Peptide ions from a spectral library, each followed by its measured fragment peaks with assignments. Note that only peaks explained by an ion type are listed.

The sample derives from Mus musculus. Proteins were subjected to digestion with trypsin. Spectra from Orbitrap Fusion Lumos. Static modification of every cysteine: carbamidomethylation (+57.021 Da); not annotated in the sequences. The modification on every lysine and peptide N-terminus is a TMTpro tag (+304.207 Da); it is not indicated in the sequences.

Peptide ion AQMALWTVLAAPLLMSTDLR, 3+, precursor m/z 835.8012
706.386  100 = b4 | 819.469  98 = b5 |
1045.567  73 = y9 | 288.202  39 = y2 |
1088.585  34 = b7-H2O | 1187.641  34 = y11 |
1116.604  31 = y10 | 635.349  30 = b3 |
159.091  30 = Imm-W | 1300.724  20 = y12 |
1005.548  19 = b6 | 504.309  18 = b2 |
175.118  10 = y1 | 1106.596  10 = b7 |
211.144  8 = int. PL | 1187.653  8 = b8-H2O |
183.149  8 = int. PL-CO | 324.227  7 = int. PLL |
722.348  7 = y6 | 376.251  6 = b1 |
1399.791  6 = y13 | 791.473  5 = a5 |
591.309  5 = y5 | 1500.840  5 = y14 |
948.516  4 = y8 | 678.390  4 = a4 |
1028.546  3 = y9-NH3 | 201.123  3 = int. TV
Probability: 99%

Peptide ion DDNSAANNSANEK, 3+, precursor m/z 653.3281
718.330  100 = b4-H2O | 451.318  71 = y1 |
736.341  64 = b4 | 807.378  62 = b5 |
649.309  55 = b3 | 878.415  44 = b6 |
694.403  43 = y3 | 535.267  37 = b2 |
580.361  33 = y2 | 305.213  29 = cleaved tag |
765.440  19 = y4 | 779.383  18 = a5 |
420.240  17 = b1 | 992.456  15 = b7 |
677.377  15 = y3-NH3 | 708.346  15 = a4 |
789.367  14 = b5-H2O | 562.350  13 = y2-H2O |
186.087  10 = int. AN | 852.472  8 = y5 |
850.419  8 = a6 | 184.071  8 = int. NS-H2O |
202.081  7 = int. NS | 229.092  7 = int. NN |
748.413  7 = y4-NH3 | 790.353  6 = b5-NH3
Probability: 99%

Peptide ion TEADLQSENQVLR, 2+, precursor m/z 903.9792
1086.587  100 = y9 | 721.367  44 = b4 |
175.118  32 = y1 | 629.372  29 = y5 |
1272.650  17 = y11 | 834.451  16 = b5 |
535.304  13 = b2 | 406.261  12 = b1 |
962.508  12 = b6 | 845.445  11 = y7 |
243.108  10 = int. NQ | 1401.693  9 = y12 |
973.504  9 = y8 | 612.346  8 = y5-NH3 |
1201.612  8 = y10 | 305.214  7 = cleaved tag |
606.341  7 = b3 | 459.182  7 = int. QSEN |
1502.738  7 = b11-NH3 | 515.329  6 = y4 |
387.271  6 = y3 | 758.414  6 = y6 |
288.202  5 = y2 | 158.092  5 = y1-NH3 |
1069.561  4 = y9-NH3 | 271.176  4 = y2-NH3 |
342.176  4 = int. NQV
Probability: 99%